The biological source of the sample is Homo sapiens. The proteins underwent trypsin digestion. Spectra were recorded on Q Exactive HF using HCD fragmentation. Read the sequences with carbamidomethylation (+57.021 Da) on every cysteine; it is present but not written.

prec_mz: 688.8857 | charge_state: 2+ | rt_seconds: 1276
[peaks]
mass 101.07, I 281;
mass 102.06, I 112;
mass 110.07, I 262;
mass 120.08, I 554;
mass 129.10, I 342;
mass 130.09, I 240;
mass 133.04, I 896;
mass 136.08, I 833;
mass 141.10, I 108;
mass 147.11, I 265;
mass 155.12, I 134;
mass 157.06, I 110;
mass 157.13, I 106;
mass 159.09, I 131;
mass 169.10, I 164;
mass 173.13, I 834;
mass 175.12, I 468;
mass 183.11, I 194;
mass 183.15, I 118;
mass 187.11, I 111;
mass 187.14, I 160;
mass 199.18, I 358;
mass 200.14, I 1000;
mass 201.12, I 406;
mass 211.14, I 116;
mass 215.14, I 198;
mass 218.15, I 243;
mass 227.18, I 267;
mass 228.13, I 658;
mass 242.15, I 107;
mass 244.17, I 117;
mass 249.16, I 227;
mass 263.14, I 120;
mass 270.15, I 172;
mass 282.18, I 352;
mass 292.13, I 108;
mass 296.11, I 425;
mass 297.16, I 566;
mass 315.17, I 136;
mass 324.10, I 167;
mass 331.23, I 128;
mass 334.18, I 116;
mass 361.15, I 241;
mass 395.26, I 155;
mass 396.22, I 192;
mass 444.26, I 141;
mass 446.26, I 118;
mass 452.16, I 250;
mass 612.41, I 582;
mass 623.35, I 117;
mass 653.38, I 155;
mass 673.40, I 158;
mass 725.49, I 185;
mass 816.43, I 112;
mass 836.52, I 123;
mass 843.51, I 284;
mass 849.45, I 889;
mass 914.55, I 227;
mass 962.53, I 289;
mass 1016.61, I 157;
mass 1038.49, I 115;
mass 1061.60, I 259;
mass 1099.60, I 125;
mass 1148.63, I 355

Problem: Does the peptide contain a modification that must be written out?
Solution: Nope.

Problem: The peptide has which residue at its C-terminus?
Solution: That is lysine (K).

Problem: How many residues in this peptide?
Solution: 12 amino acid residues.

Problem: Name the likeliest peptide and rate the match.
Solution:
1. SLCYQLPALLAK [confident]

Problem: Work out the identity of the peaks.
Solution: y2-H2O 200.14 | imm C(cam) 133.04 | a2 173.13 | imm Y 136.08 | y6 612.41 | b2 201.12 | int LPA 282.18 | y1-H2O 129.10 | imm Q 101.07 | y1 147.11 | int CYQ 452.16 | y2 218.15 | b3 361.15 | y1-NH3 130.09 | b2-H2O 183.11 | y7 725.49 | y9 1016.61 | int LPAL 395.26 | y3 331.23 | y8-NH3 836.52

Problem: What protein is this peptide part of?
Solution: ATP-dependent DNA helicase Q5 (RECQL5, O94762), residues 59 to 70.